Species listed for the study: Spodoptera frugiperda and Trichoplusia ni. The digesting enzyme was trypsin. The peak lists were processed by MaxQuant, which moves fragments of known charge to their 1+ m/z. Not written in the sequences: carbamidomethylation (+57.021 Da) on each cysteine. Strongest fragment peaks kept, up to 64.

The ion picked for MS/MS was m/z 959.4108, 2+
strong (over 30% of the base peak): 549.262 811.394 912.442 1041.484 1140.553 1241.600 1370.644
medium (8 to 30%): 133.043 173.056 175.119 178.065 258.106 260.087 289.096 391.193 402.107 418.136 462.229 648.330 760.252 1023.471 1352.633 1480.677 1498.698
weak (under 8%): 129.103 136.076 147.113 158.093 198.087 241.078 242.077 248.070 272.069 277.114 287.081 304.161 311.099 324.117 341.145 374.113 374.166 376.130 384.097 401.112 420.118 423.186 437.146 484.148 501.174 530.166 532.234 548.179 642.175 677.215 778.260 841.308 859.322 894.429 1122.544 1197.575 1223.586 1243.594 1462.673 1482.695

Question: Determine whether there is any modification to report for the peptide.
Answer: No, there is none to report.

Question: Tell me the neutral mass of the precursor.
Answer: 1916.807 Da, the result of (m/z minus 1.00728) times 2.

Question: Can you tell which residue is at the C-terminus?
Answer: Arginine (R).

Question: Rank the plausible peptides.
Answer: DGSCQETVETYVSASER (99%)

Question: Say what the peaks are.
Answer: imm(C(cam)) at 133.043, imm(Y) at 136.076, y1-NH3+ at 158.093, b2+ at 173.056, y1+ at 175.119, b3-H2O+ at 242.077, internal-SC at 248.070, b3+ at 260.087, internal-CQ at 289.096, y2+ at 304.161, y3-NH3+ at 374.166, internal-SCQ at 376.130, y3+ at 391.193, b4-H2O+ at 402.107, internal-CQE at 418.136, b4+ at 420.118, y4+ at 462.229, b5-H2O+ at 530.166, y5-NH3+ at 532.234, b5+ at 548.179, y5+ at 549.262, y6+ at 648.330, b6+ at 677.215, b7-H2O+ at 760.252, b7+ at 778.260, y7+ at 811.394, b8-H2O+ at 859.322, y8-H2O+ at 894.429, y8+ at 912.442, y9-H2O+ at 1023.471, y9+ at 1041.484, y10-H2O+ at 1122.544, y10+ at 1140.553, y11-H2O+ at 1223.586, y11+ at 1241.600, y12-H2O+ at 1352.633, y12+ at 1370.644, y13+ at 1498.698

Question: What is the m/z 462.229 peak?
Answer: m/z 462.229 represents y4+, namely the last 4 residues (ASER), charge 1+.

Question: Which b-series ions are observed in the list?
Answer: b2, b3, b4, b5, b6 and b7.

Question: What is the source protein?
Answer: Transcriptional protein SWT1 (LOC118265606, A0A9R0EAZ4, Spodoptera frugiperda), residues 305 to 321; number of other genes with the same peptide: 1.